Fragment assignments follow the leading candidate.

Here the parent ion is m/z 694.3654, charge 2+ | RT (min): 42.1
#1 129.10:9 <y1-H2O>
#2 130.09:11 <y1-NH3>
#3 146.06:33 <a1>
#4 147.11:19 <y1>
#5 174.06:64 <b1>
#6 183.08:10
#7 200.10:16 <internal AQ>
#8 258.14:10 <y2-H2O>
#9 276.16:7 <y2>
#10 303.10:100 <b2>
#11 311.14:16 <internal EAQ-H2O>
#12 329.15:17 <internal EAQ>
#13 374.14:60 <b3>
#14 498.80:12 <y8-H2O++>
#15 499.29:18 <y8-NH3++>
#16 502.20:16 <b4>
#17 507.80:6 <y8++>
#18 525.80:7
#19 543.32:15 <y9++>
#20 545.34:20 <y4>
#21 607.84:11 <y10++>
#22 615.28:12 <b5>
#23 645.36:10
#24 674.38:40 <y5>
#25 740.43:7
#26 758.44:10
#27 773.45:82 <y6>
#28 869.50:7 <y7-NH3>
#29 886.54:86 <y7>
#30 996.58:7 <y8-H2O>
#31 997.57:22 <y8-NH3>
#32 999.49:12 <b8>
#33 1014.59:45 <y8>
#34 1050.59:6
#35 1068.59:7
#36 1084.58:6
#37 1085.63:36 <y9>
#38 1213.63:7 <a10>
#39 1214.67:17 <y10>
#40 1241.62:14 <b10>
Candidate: (ac)-MEAQLVERLEK
Chance of being right: 99%
Precursor error: -1.0 ppm | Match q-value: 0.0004 | Residues whose order the peaks leave open: none

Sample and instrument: Protein digestion was performed with trypsin. Fragmentation was carried out by HCD, with Orbitrap Fusion as the instrument.